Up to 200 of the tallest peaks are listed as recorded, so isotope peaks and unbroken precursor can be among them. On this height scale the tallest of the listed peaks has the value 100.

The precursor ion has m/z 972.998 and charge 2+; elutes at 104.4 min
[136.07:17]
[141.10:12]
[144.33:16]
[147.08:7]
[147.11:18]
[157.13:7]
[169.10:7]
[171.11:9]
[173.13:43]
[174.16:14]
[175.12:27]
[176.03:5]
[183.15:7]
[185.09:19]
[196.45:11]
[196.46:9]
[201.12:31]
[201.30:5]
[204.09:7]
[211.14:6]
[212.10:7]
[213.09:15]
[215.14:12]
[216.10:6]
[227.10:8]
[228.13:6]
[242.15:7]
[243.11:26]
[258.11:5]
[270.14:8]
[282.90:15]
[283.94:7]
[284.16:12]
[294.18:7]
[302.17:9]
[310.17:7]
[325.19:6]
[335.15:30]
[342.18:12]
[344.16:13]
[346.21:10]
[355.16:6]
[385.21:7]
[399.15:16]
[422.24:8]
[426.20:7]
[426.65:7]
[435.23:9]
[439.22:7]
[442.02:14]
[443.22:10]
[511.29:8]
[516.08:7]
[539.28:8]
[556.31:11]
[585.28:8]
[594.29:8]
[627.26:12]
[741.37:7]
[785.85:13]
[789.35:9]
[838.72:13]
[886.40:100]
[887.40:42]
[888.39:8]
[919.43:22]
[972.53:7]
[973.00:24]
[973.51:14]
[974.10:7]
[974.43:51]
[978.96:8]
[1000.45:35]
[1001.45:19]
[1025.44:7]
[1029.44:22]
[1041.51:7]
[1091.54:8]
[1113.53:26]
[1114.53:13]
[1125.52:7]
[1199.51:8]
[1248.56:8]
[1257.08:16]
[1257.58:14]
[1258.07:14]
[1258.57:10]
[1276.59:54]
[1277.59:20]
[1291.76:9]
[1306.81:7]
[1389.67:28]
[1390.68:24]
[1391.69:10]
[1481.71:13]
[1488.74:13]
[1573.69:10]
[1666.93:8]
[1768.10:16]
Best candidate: ITNQVIYLNPPIEDC[Carbamidomethyl]R, 99%
Modified residues: carbamidomethylation on C15
Formula: C85H137N23O27S
Calculated mass: 1943.9775 Da
Matched intensity: 42%
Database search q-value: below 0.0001
Protein: Cytoplasmic dynein 1 heavy chain 1 (DYNC1H1, A0A671V6I0)
Organism: Sparus aurata
Peak labels: 175.12 [y(1) +R]; 335.15 [y(2) +C[Carbamidomethyl]]; 789.35 [y(6)]; 886.40 [y(7) +P]; 1000.45 [y(8) +N]; 1113.53 [y(9) +L]; 1276.59 [y(10) +Y]; 1389.67 [y(11) +I]; 1488.74 [y(12) +V]; 215.14 [b(2) +IT]; 556.31 [b(5) +NQV]; 539.28 [b(5)-17]; 973.00 [p^2]; 325.19 [LNP internal]; 342.18 [NQV internal]; 344.16 [TNQ internal]; 422.24 [LNPP internal]; 443.22 [TNQV internal]; 136.07 [imm(Y)]; 887.40 [y(7) 13C]; 973.51 [p^2 13C]; 1001.45 [y(8) 13C]; 1114.53 [y(9) 13C]; 1277.59 [y(10) 13C]; 1390.68 [y(11) 13C]; 1391.69 [y(11) 13C2]

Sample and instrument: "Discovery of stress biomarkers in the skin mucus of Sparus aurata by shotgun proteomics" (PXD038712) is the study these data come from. Taxon: Sparus aurata. Conditions of this sample: material: skin mucus; treatment: hypoxia. The digest was prepared with trypsin. Data were collected on Q Exactive.